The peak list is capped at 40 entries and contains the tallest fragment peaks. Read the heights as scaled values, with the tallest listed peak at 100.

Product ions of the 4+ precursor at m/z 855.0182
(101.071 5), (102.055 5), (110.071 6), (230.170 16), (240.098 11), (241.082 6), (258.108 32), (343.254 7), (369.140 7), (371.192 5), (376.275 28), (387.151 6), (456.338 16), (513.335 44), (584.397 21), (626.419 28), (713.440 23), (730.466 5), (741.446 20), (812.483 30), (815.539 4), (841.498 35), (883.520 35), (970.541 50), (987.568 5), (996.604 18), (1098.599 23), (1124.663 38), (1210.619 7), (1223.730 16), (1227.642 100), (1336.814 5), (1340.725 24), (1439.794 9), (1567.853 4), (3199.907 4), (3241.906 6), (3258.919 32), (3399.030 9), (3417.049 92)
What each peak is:
343.25	b_1 +[TMT6plex]-L
815.54	b_3 +K[TMT6plex]D
3417.05	precursor
102.06	immonium E
230.17	tag ion
Best match: [TMT6plex]-LK[TMT6plex]DLEALLNSK[TMT6plex]EAALSTALSEK[TMT6plex]R
Conf.: low, 60%
Lower-ranked matches: anything else (low, 40%)

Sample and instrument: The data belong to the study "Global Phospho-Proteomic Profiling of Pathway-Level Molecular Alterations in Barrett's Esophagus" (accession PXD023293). The sample was prepared from Homo sapiens. Recorded for this sample: material: esophageal biopsy; multiplexed: Barrett's esophagus, paired adjacent normal and non-Barrett's control biopsies. Protease used: trypsin. The experiment used Q Exactive HF-X as its mass spectrometer. Where isotope peaks gave a fragment's charge, it was converted to its singly charged m/z.